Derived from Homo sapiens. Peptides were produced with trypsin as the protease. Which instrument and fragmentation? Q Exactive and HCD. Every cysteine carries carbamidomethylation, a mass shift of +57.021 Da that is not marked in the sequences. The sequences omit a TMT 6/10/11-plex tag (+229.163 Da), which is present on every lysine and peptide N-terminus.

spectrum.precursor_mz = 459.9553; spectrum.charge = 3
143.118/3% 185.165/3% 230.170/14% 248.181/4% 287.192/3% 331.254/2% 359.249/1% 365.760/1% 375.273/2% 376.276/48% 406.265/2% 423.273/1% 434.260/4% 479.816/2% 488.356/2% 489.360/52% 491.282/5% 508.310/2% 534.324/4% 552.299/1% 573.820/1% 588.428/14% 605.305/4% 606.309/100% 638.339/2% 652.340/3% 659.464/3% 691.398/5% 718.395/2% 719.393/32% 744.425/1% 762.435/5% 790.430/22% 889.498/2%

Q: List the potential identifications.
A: GFGDLAVLK (prob. 99%)

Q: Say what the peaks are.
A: 230.170: whole tag | 287.192: b1 | 359.249: y1-NH3 | 376.276: y1 | 406.265: a2 | 434.260: b2 | 489.360: y2 | 491.282: b3 | 588.428: y3 | 606.309: b4 | 659.464: y4 | 691.398: a5 | 719.393: b5 | 762.435: a6 | 790.430: b6 | 889.498: b7

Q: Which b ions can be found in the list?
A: b1, b2, b3, b4, b5, b6 and b7.

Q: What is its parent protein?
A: Unconventional myosin-If (MYO1F, O00160), residues 897 to 905 (other genes whose proteins hold it: 1).